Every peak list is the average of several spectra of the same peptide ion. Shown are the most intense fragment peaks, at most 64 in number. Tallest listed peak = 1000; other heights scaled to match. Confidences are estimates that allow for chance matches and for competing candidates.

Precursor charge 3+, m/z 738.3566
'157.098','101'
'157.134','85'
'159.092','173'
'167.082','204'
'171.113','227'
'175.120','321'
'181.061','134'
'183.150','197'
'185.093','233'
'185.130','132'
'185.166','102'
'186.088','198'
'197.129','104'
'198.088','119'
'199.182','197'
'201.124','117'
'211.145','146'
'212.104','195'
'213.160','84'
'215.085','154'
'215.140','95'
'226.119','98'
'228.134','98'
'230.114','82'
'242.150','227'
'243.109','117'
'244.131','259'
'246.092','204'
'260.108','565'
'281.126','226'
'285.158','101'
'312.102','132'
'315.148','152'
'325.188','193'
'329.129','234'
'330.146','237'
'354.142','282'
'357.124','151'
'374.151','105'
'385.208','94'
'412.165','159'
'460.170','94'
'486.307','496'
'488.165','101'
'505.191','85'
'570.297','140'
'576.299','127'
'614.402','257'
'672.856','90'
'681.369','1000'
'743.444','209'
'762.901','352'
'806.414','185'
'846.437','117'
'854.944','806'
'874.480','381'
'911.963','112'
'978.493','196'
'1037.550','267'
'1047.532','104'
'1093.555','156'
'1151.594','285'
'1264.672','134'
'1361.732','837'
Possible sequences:
1. AGMMNPSYPLNYMEKPLTR (0.99)
Modifications: none; Elemental formula: C97H153N25O28S3; Explained intensity: 63%; Bond coverage: 14 of 18; Protein match: Putative lipoprotein AcfD homolog (yghJ, P0CK95); Residues: 1017-1035; Residues the ladder does not order: A1-M3, P16-T18
Peak identities:
'157.098','101' [int. PS-CO]
'157.134','85' [?]
'159.092','173' [?]
'167.082','204' [int. PS-H2O]
'171.113','227' [?]
'175.120','321' [y1]
'181.061','134' [?]
'183.150','197' [int. PL-CO]
'185.093','233' [int. PS]
'185.130','132' [?]
'185.166','102' [?]
'186.088','198' [?]
'197.129','104' [int. LT-H2O]
'198.088','119' [?]
'199.182','197' [?]
'201.124','117' [?]
'211.145','146' [int. PL]
'212.104','195' [int. NP]
'213.160','84' [?]
'215.085','154' [?]
'215.140','95' [int. LT]
'226.119','98' [?]
'228.134','98' [int. LN]
'230.114','82' [?]
'242.150','227' [?]
'243.109','117' [?]
'244.131','259' [?]
'246.092','204' [int. MN]
'260.108','565' [b3]
'281.126','226' [?]
'285.158','101' [?]
'312.102','132' [?]
'315.148','152' [?]
'325.188','193' [int. PLN]
'329.129','234' [?]
'330.146','237' [?]
'354.142','282' [?]
'357.124','151' [?]
'374.151','105' [?]
'385.208','94' [?]
'412.165','159' [?]
'460.170','94' [?]
'486.307','496' [y4]
'488.165','101' [b5-NH3]
'505.191','85' [b5]
'570.297','140' [?]
'576.299','127' [y9^2+]
'614.402','257' [y5]
'672.856','90' [y11-NH3^2+]
'681.369','1000' [y11^2+]
'743.444','209' [y6]
'762.901','352' [y12^2+]
'806.414','185' [y13^2+]
'846.437','117' [y14-NH3^2+]
'854.944','806' [y14^2+]
'874.480','381' [y7]
'911.963','112' [y15^2+]
'978.493','196' [?]
'1037.550','267' [y8]
'1047.532','104' [?]
'1093.555','156' [?]
'1151.594','285' [y9]
'1264.672','134' [y10]
'1361.732','837' [y11]

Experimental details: The sample was sourced from Escherichia coli. For these spectra the fragmentation method was HCD.